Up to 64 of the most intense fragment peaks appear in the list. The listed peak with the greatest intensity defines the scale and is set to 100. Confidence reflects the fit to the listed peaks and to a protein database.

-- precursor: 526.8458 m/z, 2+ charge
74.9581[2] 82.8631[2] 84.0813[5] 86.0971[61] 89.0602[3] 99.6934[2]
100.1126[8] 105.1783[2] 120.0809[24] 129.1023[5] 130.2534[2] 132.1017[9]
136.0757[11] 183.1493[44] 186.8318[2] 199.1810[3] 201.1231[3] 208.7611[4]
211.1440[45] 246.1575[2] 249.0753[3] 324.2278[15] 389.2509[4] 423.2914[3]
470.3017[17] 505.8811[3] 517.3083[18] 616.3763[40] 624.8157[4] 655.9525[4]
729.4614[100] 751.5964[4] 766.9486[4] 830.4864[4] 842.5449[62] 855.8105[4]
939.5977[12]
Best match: LPLLVQRTI (secure, 99%)
Bond coverage: 7 of 8
Interpreted peaks:
74.9581[2](?) 82.8631[2](?) 84.0813[5](?) 86.0971[61](imm. L/I) 89.0602[3](?) 99.6934[2](?)
100.1126[8](?) 105.1783[2](?) 120.0809[24](?) 129.1023[5](?) 130.2534[2](?) 132.1017[9](y(1))
136.0757[11](?) 183.1493[44](a(2)) 186.8318[2](?) 199.1810[3](?) 201.1231[3](?) 208.7611[4](?)
211.1440[45](b(2)) 246.1575[2](?) 249.0753[3](?) 324.2278[15](b(3)) 389.2509[4](y(3)) 423.2914[3](?)
470.3017[17](y(8)^2) 505.8811[3](?) 517.3083[18](y(4)) 616.3763[40](y(5)) 624.8157[4](?) 655.9525[4](?)
729.4614[100](y(6)) 751.5964[4](?) 766.9486[4](?) 830.4864[4](?) 842.5449[62](y(7)) 855.8105[4](?)
939.5977[12](y(8))

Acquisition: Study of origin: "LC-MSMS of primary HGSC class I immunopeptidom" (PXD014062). This sample is of Homo sapiens origin. Experimental condition: material: ovarian tumor tissue; clinical group: high-grade serous ovarian carcinoma; extract: MHC class I immunoprecipitated peptides (W6/32). These are peptides measured without any protease digest. Spectra from Q Exactive HF.